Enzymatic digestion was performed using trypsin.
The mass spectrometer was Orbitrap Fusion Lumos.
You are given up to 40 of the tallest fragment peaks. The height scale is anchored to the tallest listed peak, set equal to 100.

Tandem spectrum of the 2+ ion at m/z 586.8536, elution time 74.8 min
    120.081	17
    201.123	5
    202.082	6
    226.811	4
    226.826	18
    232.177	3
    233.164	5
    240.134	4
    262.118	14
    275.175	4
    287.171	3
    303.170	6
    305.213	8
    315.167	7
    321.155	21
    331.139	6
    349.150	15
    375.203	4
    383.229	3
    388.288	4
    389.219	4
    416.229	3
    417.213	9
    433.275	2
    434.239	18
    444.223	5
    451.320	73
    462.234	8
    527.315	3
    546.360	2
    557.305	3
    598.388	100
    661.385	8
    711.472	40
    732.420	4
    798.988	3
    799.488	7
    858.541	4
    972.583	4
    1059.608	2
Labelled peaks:
mz,ion
598.39,y2
451.32,y1
711.47,y3
434.24,a5
120.08,immonium F
349.15,internal SGGF
262.12,internal GGF
462.23,b5
305.21,cleaved tag
315.17,b4
202.08,internal SGG
444.22,b5-18
201.12,b2
240.13,b3-18
972.58,y6
858.54,y4
375.20,internal GGFL
287.17,a4
557.31,b6-18
1059.61,y7
Proposed sequence: LSGGFLFK[+304.2071]
Match probability: 99%
Chemical formula: C51[13C]7H90N10[15N]2O13; Calculated monoisotopic mass: 1171.6926 Da; Cleavages seen: 6 of 7